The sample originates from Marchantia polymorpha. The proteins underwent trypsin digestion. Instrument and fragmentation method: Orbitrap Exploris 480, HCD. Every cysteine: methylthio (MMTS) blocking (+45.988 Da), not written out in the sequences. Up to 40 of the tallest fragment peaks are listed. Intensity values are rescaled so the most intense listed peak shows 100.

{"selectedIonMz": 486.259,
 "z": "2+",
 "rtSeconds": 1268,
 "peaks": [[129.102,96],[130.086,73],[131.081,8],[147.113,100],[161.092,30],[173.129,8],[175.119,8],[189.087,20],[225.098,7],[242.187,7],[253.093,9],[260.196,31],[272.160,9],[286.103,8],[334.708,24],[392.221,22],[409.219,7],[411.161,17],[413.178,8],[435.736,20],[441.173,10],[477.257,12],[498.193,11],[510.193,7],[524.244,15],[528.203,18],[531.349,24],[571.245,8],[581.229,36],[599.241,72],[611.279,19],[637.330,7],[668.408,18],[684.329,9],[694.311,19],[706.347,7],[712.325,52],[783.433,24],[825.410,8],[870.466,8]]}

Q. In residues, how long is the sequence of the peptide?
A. Residues: 9.

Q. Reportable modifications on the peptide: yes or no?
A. Negative.

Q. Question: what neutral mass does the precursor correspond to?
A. That works out to 970.503 Da: (m/z − 1.00728) × 2.

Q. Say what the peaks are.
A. 147.113 y(1) | 260.196 y(2) | 531.349 y(5) | 668.408 y(6) | 334.708 y(6)++ | 783.433 y(7) | 392.221 y(7)++ | 870.466 y(8) | 435.736 y(8)++ | 189.087 b(2) | 441.173 b(4) | 528.203 b(5) | 599.241 b(6) | 712.325 b(7) | 825.410 b(8) | 129.102 y(1)-H2O | 130.086 y(1)-NH3 | 242.187 y(2)-H2O | 286.103 b(3)-H2O | 510.193 b(5)-H2O | 581.229 b(6)-H2O | 694.311 b(7)-H2O | 161.092 a(2) | 413.178 a(4) | 571.245 a(6) | 684.329 a(7) | 477.257 p-H2O++ | 225.098 HS internal | 253.093 DH internal | 272.160 SAI internal | 409.219 HSAI internal | 411.161 DHSA internal

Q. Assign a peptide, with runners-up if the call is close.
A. TSDHSAILK
Probability: 99%